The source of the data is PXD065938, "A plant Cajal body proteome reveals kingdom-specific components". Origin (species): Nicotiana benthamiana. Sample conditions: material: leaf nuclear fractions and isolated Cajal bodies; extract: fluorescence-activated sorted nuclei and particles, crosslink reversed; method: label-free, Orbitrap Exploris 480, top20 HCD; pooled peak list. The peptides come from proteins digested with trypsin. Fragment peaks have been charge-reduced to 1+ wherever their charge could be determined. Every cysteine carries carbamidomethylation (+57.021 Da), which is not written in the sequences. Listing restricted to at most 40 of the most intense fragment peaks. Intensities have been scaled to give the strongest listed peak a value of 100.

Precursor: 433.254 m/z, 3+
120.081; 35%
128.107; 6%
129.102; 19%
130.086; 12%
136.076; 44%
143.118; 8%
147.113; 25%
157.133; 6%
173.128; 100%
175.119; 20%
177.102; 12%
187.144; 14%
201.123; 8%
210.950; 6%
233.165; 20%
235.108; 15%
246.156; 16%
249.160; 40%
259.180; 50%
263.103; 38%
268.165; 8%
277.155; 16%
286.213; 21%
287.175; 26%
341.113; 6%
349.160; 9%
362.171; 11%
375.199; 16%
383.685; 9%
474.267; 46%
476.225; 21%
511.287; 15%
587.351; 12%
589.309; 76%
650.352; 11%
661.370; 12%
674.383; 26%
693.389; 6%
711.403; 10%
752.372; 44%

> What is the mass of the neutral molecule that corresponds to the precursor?
That works out to 1296.740 Da: (m/z − 1.00728) × 3.

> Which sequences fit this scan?
DKPVALSIVQ(deam)AR
Probability correct: 99%

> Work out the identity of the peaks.
175.119 y1, 246.156 y2, 375.199 y3, 474.267 y4, 511.287 b5, 587.351 y5, 674.383 y6, 693.389 b7-H2O, 711.403 b7

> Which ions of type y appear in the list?
y1, y2, y3, y4, y5 and y6.

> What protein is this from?
Photosystem I P700 chlorophyll a apoprotein A2 (psaB, Q3C1H9, Nicotiana sylvestris), residues 695 to 706.

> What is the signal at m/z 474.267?
The peak at m/z 474.267 is y4: the last 4 residues (VQAR), charge 1+.

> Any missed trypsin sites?
No missed sites.